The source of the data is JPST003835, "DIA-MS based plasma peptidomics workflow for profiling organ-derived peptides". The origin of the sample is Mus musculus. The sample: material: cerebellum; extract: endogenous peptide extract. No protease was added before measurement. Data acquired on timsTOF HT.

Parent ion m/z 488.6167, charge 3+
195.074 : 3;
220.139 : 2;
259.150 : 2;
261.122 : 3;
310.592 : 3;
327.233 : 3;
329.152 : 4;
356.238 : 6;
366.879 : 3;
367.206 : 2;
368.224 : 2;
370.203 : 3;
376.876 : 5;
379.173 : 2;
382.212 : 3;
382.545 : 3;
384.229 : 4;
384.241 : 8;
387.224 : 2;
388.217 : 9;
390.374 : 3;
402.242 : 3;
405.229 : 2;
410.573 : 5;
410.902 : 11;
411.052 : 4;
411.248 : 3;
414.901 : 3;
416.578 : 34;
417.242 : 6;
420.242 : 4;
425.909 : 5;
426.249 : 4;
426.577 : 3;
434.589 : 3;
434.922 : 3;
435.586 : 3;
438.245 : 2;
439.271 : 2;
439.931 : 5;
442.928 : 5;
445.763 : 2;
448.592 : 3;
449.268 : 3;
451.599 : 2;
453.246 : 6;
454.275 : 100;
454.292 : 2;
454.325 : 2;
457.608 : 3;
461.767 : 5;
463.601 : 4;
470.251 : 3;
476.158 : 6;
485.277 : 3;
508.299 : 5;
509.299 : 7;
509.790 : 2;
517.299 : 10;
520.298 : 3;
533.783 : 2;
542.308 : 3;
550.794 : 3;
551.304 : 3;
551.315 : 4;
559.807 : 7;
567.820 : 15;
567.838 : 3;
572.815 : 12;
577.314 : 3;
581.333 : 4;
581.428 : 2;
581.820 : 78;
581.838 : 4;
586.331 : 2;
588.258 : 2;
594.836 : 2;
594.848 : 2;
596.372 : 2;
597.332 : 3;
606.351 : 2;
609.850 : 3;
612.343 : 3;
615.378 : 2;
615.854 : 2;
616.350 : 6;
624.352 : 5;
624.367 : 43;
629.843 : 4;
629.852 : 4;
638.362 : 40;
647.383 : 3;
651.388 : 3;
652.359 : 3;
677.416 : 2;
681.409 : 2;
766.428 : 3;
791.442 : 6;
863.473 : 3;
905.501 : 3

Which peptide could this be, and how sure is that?
#1 RNLTTYRKELIG (firm, 99%)

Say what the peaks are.
a3+ (356.238); b3-NH3+ (367.206); b3+ (384.241); b7++ (453.246); b4+ (485.277); b8-H2O++ (508.299); b8++ (517.299); y5-NH3+ (542.308); b9-H2O++ (572.815); b9++ (581.820); b5+ (586.331); b10-NH3++ (629.852); b10++ (638.362); b7+ (905.501)

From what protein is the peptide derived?
Coronin-2A (Coro2a, Q8C0P5), residues 119 to 130.

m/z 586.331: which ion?
What appears at m/z 586.331 is b5+, namely the first 5 residues (RNLTT), charge 1+.